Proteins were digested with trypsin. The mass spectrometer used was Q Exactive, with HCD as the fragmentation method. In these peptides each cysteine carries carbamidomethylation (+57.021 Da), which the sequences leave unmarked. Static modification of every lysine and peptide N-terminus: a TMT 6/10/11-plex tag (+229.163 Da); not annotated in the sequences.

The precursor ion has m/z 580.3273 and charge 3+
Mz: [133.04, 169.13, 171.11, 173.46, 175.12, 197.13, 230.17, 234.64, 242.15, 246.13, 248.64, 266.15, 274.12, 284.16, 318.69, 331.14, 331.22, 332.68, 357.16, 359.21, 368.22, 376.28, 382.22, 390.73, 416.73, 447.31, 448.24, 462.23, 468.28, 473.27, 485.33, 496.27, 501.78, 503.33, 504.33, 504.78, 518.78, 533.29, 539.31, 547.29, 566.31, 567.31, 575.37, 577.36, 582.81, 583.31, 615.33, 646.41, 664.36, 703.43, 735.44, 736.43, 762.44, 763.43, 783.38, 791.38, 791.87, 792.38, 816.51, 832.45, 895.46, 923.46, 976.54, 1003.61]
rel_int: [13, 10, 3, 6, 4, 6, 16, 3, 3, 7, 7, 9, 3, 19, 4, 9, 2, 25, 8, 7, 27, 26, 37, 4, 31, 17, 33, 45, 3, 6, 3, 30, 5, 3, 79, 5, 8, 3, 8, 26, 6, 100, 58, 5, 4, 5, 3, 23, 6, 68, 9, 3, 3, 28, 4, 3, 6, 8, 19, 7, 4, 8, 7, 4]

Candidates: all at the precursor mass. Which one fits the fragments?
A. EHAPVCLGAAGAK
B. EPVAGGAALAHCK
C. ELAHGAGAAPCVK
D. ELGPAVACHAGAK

Answer: A
Match counts for b and y ions: 22 for A, 2 for B, 3 for C and 6 for D.

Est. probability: 99%
Peaks accounted for:
376.28  y1
447.31  y2
504.33  y3
575.37  y4
646.41  y5
703.43  y6
816.51  y7
976.54  y8
359.21  b1
496.27  b2
248.64  b2^2
567.31  b3
284.16  b3^2
664.36  b4
332.68  b4^2
763.43  b5
382.22  b5^2
923.46  b6
462.23  b6^2
518.78  b7^2
547.29  b8^2
582.81  b9^2
331.22  a1
468.28  a2
539.31  a3
735.44  a5
895.46  a6
169.13  int. PV-CO
171.11  int. LG
197.13  int. PV
242.15  int. LGA
246.13  int. CL-CO
274.12  int. CL
331.14  int. CLG
357.16  int. PVC
133.04  immonium C(cam)
230.17  whole tag
583.31  b9^2 M+1